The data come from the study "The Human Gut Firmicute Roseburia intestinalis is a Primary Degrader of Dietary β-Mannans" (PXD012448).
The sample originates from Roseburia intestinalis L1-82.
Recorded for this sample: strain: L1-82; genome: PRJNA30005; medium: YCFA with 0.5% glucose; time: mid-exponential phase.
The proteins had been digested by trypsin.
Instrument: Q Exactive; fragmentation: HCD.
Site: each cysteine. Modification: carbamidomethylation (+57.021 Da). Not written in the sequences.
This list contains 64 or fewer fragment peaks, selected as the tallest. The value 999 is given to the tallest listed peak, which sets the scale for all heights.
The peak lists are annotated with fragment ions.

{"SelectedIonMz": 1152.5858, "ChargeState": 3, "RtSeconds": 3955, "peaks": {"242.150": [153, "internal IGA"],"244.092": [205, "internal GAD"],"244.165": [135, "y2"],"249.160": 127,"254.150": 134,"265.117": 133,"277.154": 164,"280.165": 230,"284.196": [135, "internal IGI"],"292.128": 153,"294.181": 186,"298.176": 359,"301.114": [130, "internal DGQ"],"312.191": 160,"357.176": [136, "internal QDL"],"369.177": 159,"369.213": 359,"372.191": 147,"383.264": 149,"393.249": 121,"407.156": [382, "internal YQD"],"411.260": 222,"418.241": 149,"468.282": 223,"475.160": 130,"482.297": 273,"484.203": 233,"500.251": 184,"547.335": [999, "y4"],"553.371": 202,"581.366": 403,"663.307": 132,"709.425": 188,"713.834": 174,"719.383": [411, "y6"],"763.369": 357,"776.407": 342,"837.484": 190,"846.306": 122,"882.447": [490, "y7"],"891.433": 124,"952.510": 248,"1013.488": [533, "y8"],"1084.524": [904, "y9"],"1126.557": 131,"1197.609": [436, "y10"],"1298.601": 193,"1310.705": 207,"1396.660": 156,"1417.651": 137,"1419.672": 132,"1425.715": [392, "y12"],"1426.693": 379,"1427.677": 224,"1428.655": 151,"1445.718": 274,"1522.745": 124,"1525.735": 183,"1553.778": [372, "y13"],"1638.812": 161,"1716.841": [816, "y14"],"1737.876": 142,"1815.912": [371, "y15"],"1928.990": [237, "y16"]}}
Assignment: VP(ox)TIGIGAGADCDGQVLVYQDLLAMYGDFRPK
Conf.: leaning, 65%
Close rivals: VPTIGIGAGADCDGQVLVYQDLLAM(ox)YGDFRPK (doubtful, 25%)
Localization is not certain.
Organism: Roseburia intestinalis